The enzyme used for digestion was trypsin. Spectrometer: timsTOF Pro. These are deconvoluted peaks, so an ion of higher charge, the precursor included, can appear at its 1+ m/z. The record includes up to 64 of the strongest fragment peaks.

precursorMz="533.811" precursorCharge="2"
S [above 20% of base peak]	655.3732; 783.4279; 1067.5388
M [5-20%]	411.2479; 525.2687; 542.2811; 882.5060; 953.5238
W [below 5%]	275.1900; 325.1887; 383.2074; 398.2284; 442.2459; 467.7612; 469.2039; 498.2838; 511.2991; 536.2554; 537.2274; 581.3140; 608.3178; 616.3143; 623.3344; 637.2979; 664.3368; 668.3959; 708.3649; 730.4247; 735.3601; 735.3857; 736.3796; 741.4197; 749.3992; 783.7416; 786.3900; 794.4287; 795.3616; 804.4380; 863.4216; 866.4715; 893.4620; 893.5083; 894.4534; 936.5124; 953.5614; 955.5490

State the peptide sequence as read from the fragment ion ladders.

Precursor m/z 533.811 at 2+ works out to 1065.607 Da neutral mass.

y ions read from the C-terminal end; the starting point is water plus a proton (19.018):
y(n) 411.2479: +392.2301 = an unresolved gap
y(n) 542.2811: +131.0332 = M
y(n) 655.3732: +113.0921 = L/I
y(n) 783.4279: +128.0547 = Q
y(n) 882.5060: +99.0781 = V
y(n) 953.5238: +71.0178 = A
Taking the last y ion from MH+ leaves 113.09 = L/I

Sequence with mass gaps: LAVQLM{392.2301}. Each L may be isoleucine.

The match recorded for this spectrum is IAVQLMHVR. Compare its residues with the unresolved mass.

392.2301 Da is HVR, whose residues add up to 392.228.
Peptide mass: 1065.612 Da (calculated).

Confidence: 99%
Fragment assignments: y3 = 411.2479, y4 = 542.2811, y5 = 655.3732, y6 = 783.4279, y7 = 882.5060, y8 = 953.5238, y4-NH3 = 525.2687, y8-NH3 = 936.5124